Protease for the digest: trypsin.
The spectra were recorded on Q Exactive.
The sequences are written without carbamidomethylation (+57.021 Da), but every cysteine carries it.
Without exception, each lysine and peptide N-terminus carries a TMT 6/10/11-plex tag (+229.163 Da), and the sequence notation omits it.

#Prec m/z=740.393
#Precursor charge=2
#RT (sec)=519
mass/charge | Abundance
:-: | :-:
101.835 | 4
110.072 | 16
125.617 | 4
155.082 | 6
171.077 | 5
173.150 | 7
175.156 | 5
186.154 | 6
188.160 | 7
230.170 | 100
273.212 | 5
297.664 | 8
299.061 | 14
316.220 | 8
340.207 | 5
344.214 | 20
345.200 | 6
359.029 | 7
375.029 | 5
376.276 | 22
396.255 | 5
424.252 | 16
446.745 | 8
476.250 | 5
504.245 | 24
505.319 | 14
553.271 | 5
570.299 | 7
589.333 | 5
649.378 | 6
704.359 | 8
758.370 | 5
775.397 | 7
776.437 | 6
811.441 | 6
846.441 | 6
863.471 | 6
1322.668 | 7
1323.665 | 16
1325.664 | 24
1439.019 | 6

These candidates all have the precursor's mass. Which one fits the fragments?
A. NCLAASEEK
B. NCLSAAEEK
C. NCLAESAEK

Choose B, NCLSAAEEK.

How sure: 0.99
Peaks accounted for: 230.17 [tag ion] | 316.22 [a1] | 344.21 [b1] | 376.28 [y1] | 476.25 [a2] | 504.25 [b2] | 505.32 [y2] | 589.33 [a3] | 704.36 [b4] | 758.37 [b5-NH3] | 775.40 [b5] | 776.44 [y5] | 846.44 [b6] | 863.47 [y6]